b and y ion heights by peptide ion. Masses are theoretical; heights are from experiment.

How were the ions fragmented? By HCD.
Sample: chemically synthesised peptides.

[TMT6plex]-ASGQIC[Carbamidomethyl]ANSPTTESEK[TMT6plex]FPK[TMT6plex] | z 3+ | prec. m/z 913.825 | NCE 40
-----
{301.207, 31} "b1"
{376.276, 38} "y1"
{388.239, 18} "b2"
{445.261, 18} "b3"
{473.328, 100} "y2"
{489.331, 12} "y4^2+"
{573.319, 98} "b4"
{597.368, 11} "y6^2+"
{620.397, 19} "y3"
{661.890, 3} "y7^2+"
{686.403, 47} "b5"
{712.414, 4} "y8^2+"
{811.464, 12} "y10^2+"
{846.434, 34} "b6"
{854.980, 5} "y11^2+"
{917.471, 24} "b7"
{947.520, 5} "y13^2+"
{977.655, 11} "y4"
{1031.514, 30} "b8"
{1060.538, 5} "b16^2+"
{1106.697, 5} "y5"
{1118.546, 21} "b9"
{1193.729, 10} "y6"
{1423.820, 5} "y8"
{1621.920, 6} "y10"
-----

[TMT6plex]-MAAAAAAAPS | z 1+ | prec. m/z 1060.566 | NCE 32
-----
{203.103, 3} "y2"
{361.211, 11} "b1"
{432.248, 17} "b2"
{503.285, 30} "b3"
{574.322, 50} "b4"
{645.359, 67} "b5"
{716.396, 85} "b6"
{787.433, 100} "b7"
{858.471, 58} "b8"
-----

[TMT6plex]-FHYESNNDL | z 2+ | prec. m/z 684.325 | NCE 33
-----
{132.102, 3} "y1"
{247.129, 9} "y2"
{361.172, 6} "y3"
{377.239, 22} "b1"
{403.705, 68} "b4^2+"
{447.221, 36} "b5^2+"
{475.215, 2} "y4"
{504.243, 37} "b6^2+"
{514.298, 100} "b2"
{561.264, 37} "b7^2+"
{562.247, 8} "y5"
{618.778, 83} "b8^2+"
{677.361, 41} "b3"
{806.403, 57} "b4"
{893.435, 14} "b5"
{1007.478, 12} "b6"
{1121.521, 3} "b7"
{1236.548, 2} "b8"
-----

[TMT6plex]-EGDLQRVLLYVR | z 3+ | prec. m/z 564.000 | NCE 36
-----
{175.119, 48} "y1"
{274.187, 4} "y2"
{359.213, 4} "b1"
{437.251, 11} "y3"
{459.798, 4} "y7^2+"
{464.756, 19} "b6^2+"
{514.290, 7} "b7^2+"
{531.261, 81} "b3"
{550.335, 19} "y4"
{570.832, 19} "b8^2+"
{580.369, 100} "y9^2+"
{627.374, 41} "b9^2+"
{644.345, 22} "b4"
{663.419, 26} "y5"
{666.393, 11} "y11^2+"
{708.906, 52} "b10^2+"
{758.440, 19} "b11^2+"
{762.487, 26} "y6"
{772.404, 7} "b5"
-----

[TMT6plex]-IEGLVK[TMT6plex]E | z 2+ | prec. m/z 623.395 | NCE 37
-----
{343.254, 82} "b1"
{472.297, 81} "b2"
{505.318, 66} "y2"
{529.318, 28} "b3"
{549.868, 59} "b6^2+"
{604.387, 45} "y3"
{642.402, 71} "b4"
{717.471, 14} "y4"
{741.471, 58} "b5"
{774.492, 74} "y5"
{903.535, 100} "y6"
-----

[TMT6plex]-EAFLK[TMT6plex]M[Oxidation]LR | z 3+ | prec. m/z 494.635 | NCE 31
-----
{175.119, 80} "y1"
{524.334, 100} "b5^2+"
{577.318, 40} "b3"
{597.852, 40} "b6^2+"
{654.393, 20} "b7^2+"
-----

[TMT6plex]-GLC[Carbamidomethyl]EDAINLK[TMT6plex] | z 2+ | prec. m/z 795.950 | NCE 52
-----
{287.192, 100} "b1"
{376.276, 23} "y1"
{400.276, 34} "b2"
{489.360, 6} "y2"
{560.306, 12} "b3"
{603.403, 4} "y3"
{689.349, 10} "b4"
{804.376, 50} "b5"
{875.413, 6} "b6"
-----

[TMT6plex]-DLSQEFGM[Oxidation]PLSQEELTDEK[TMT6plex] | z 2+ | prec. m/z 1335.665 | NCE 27
-----
{345.197, 25} "b1"
{376.276, 38} "y1"
{458.281, 19} "b2"
{505.318, 100} "y2"
{545.313, 19} "b3"
{620.345, 19} "y3"
{673.372, 25} "b4"
{721.393, 25} "y4"
{802.414, 44} "b5"
{834.477, 19} "y5"
{949.483, 31} "b6"
{963.520, 12} "y6"
{1006.504, 19} "b7"
{1092.562, 12} "y7"
{1153.540, 56} "b8"
{1220.621, 6} "y8"
{1307.653, 25} "y9"
{1363.677, 12} "b10"
{1517.790, 38} "y11"
-----

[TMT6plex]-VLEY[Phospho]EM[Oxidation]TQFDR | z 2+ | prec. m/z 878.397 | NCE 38
-----
{175.119, 100} "y1"
{290.146, 12} "y2"
{329.239, 95} "b1"
{437.214, 14} "y3"
{442.323, 41} "b2"
{565.273, 29} "y4"
{571.365, 46} "b3"
{666.321, 17} "y5"
{813.356, 3} "y6"
{943.438, 26} "b5"
{1090.473, 3} "b6"
{1427.555, 3} "y10"
{1581.675, 3} "b10"
-----

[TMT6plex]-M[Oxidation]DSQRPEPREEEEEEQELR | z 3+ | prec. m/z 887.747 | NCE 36
-----
{175.119, 23} "y1"
{288.203, 41} "y2"
{417.246, 2} "y3"
{492.233, 3} "b2"
{545.304, 11} "y4"
{671.840, 1} "b9^2+"
{674.347, 8} "y5"
{786.860, 100} "y12^2+"
{803.389, 7} "y6"
{863.424, 2} "b5"
{899.908, 14} "y14^2+"
{932.432, 9} "y7"
{1058.968, 1} "b15^2+"
{1061.475, 10} "y8"
{1085.504, 9} "y17^2+"
{1089.520, 10} "b7"
{1143.017, 3} "y18^2+"
{1187.519, 4} "b17^2+"
{1190.517, 7} "y9"
{1244.061, 2} "b18^2+"
{1319.560, 6} "y10"
{1572.714, 2} "y12"
-----

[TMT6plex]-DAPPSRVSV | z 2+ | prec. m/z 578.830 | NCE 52
-----
{118.086, 4} "y1"
{205.118, 9} "y2"
{345.197, 69} "b1"
{416.234, 100} "b2"
{427.240, 4} "b6^2+"
{460.288, 2} "y4"
{513.287, 18} "b3"
{520.290, 5} "b8^2+"
{547.320, 1} "y5"
{644.373, 4} "y6"
{697.372, 4} "b5"
{741.425, 6} "y7"
{812.462, 14} "y8"
-----